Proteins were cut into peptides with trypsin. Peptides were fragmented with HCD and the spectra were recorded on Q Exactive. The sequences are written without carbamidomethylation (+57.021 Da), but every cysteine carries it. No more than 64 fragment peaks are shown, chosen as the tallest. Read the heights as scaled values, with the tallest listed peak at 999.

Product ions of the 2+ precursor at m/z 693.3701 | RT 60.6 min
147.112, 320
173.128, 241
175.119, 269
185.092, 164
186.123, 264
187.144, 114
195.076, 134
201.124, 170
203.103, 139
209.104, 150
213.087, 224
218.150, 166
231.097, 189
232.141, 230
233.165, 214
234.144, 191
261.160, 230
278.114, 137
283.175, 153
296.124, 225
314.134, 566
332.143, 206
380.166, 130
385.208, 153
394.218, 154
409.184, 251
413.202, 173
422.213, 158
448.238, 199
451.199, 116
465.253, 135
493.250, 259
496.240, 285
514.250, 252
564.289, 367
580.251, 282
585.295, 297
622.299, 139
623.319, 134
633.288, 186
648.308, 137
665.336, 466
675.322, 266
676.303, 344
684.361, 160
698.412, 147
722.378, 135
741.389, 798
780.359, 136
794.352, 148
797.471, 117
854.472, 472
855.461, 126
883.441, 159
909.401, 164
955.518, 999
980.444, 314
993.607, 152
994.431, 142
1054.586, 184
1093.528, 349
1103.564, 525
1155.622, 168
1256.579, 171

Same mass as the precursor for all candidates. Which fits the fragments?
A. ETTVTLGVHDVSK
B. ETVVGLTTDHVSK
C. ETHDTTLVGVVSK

Answer A: ETTVTLGVHDVSK. The counts of b and y ions that match are 12 for A, 5 for B and 4 for C.

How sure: very high, 99%
Explained peaks: 147.11 y(1) | 234.14 y(2) | 448.24 y(4) | 585.30 y(5) | 684.36 y(6) | 741.39 y(7) | 854.47 y(8) | 955.52 y(9) | 1054.59 y(10) | 1155.62 y(11) | 231.10 b(2) | 332.14 b(3) | 213.09 b(2)-H2O | 314.13 b(3)-H2O | 413.20 b(4)-H2O | 514.25 b(5)-H2O | 203.10 a(2) | 409.18 int GVHD